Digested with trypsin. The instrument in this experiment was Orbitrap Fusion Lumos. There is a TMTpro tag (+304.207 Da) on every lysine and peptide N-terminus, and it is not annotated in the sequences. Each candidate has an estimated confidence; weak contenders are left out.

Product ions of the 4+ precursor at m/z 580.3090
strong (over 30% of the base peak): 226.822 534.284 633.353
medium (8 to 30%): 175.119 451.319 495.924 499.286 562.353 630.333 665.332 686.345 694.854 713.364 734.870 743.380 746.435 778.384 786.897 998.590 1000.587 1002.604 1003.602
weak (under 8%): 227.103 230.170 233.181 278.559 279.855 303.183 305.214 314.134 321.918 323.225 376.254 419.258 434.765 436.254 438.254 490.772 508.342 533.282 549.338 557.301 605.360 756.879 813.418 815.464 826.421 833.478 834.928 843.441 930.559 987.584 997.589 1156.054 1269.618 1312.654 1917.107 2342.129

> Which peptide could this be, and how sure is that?
NDVISPEFDENGRPLRR
ID confidence: near certain

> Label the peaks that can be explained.
175.12,y1
227.10,internal PE
305.21,tag ion
314.13,internal SPE
419.26,b1
434.77,y7^2
490.77,y8-NH3^2
495.92,y12^3
499.29,y8^2
534.28,b2
605.36,a3
630.33,y10^2
633.35,b3
686.35,y11-NH3^2
694.85,y11^2
734.87,y12-NH3^2
743.38,y12^2
746.44,b4
778.38,y13-NH3^2
786.90,y13^2
815.46,b5-H2O
834.93,y14-NH3^2
843.44,y14^2